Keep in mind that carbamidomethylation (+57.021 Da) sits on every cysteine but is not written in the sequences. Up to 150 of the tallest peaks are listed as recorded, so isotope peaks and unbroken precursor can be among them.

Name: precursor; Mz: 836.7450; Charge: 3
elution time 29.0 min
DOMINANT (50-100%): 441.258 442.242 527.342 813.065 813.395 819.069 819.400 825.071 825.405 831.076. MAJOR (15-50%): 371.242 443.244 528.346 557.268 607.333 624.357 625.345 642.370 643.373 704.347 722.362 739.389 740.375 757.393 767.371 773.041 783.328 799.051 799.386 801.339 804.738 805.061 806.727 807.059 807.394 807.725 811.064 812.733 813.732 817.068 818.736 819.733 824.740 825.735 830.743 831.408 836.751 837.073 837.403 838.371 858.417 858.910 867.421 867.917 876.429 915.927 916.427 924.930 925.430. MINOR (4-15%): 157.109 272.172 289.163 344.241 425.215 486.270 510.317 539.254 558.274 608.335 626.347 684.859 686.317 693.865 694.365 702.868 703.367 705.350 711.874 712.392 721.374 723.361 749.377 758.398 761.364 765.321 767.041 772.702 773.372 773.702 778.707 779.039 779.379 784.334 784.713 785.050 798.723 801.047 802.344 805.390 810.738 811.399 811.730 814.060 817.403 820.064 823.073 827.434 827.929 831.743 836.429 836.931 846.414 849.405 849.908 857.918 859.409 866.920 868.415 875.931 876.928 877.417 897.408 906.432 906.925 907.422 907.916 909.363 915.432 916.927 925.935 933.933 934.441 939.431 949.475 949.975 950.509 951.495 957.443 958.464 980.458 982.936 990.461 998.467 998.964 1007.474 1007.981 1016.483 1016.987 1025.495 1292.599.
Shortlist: {"RLGDDEDREPSLRPDDDRVPR": 0.99}
Modifications: none | Formula: C101H166N36O39 | Theoretical neutral mass: 2507.2113 Da | Precursor error: +0.7 ppm | Bonds covered: 12 of 20 | From protein: Eukaryotic translation initiation factor 3 subunit A (EIF3A, Q14152) | Organism: Homo sapiens | Order not shown by the fragments: L2-D4, P10-D15, P20-R21
Fragment ions: 157.109 y1-18 | 272.172 y2 | 371.242 y3 | 425.215 b4-17 | 442.242 b4 | 443.244 b4 13C | 510.317 y4-17 | 527.342 y4 | 528.346 y4 13C | 539.254 b5-18 | 557.268 b5 | 558.274 b5 13C | 624.357 y5-18 | 625.345 y5-17 | 626.347 y5-17 13C | 642.370 y5 | 643.373 y5 13C | 686.317 b6 | 702.868 y12-18^2 | 703.367 y12-18^2 13C | 711.874 y12^2 | 739.389 y6-18 | 740.375 y6-17 | 757.393 y6 | 758.398 y6 13C | 783.328 b7-18 | 784.334 b7-18 13C | 784.713 y20^3 | 785.050 y20^3 13C | 801.339 b7 | 802.344 b7 13C | 830.743 precursor-18^3 | 831.076 precursor-18^3 13C | 831.408 precursor-18^3 13C2 | 831.743 precursor-18^3 13C3 | 836.751 precursor^3 | 867.421 b15-18^2 | 867.917 b15-18^2 13C | 868.415 b15-18^2 13C2 | 924.930 b16-18^2 | 925.430 b16-18^2 13C | 925.935 b16-18^2 13C2 | 933.933 b16^2 | 934.441 b16^2 13C | 939.431 b8-18 | 957.443 b8 | 982.936 b17-17^2

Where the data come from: Source organism: Homo sapiens. Enzymatic digestion was performed using trypsin. Fragmentation | HCD.